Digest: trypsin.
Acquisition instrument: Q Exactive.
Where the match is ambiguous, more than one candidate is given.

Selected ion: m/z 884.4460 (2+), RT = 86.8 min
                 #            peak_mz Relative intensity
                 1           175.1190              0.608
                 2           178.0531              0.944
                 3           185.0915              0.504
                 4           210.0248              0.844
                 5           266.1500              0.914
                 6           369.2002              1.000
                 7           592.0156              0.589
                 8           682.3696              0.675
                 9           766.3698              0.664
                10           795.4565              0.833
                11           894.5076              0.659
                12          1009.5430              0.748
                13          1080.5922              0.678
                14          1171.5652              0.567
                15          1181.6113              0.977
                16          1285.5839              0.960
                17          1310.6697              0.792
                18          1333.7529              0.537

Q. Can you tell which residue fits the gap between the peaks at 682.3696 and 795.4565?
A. The spacing of 113.0869 matches leucine or isoleucine (L/I), whose residue mass is 113.0841.

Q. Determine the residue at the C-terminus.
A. It is arginine (R).

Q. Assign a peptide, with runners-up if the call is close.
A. SSPSVETADVLVVN[Deamidated]GHR
Est. probability: 98%

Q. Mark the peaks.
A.
y1 175.1190
y3 369.2002
y6 682.3696
y7 795.4565
y8 894.5076
y9 1009.5430
y10 1080.5922
y11 1181.6113
y12 1310.6697
internal SP 185.0915

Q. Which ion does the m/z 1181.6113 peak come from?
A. m/z 1181.6113 is y11: the last 11 residues (TADVLVVNGHR), charge 1+.